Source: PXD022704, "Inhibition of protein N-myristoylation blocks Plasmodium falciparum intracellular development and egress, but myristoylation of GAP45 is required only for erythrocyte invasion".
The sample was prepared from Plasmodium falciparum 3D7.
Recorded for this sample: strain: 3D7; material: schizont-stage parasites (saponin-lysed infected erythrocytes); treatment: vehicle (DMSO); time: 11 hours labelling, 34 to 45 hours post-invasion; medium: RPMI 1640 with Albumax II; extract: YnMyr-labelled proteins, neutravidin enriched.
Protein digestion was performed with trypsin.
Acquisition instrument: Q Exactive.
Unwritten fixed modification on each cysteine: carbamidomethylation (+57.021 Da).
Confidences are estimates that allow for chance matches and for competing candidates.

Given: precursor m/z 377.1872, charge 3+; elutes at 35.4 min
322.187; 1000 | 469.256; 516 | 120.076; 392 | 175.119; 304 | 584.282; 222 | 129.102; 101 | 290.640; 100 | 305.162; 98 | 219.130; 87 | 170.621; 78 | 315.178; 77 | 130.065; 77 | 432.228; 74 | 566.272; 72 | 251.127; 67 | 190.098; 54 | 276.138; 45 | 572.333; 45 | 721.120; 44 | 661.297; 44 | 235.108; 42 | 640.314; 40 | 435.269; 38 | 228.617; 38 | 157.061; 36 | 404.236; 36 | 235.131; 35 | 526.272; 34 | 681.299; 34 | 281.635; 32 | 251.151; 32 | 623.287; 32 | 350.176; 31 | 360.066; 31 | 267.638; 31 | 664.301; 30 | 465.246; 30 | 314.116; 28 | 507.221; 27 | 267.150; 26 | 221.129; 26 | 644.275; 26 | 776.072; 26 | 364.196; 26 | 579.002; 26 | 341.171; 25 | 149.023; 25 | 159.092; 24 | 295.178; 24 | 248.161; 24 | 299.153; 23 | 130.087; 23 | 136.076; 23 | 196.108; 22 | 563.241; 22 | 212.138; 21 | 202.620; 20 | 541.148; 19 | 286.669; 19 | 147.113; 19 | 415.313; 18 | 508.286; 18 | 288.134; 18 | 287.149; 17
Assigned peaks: 175.119 (y1), 322.187 (y2), 469.256 (y3), 235.131 (y3^2), 584.282 (y4), 276.138 (b2), 432.228 (b4), 661.297 (b6), 566.272 (y4-18), 681.299 (y5-17), 212.138 (b2-64), 644.275 (b6-17), 305.162 (a3)
Rank 1: M[Oxidation]KGVNDFFR
Confidence: high
Close rivals: nothing close
Modified residues: oxidation on M1
Chemical formula: C50H76N14O14S
Precursor mass error: +1.0 ppm
Protein match: ER lumen protein retaining receptor 1, putative (PF3D7_1330400.1, Q8IE22)
Location: 1-9
Order not shown by the fragments: M1-K2, G3-V4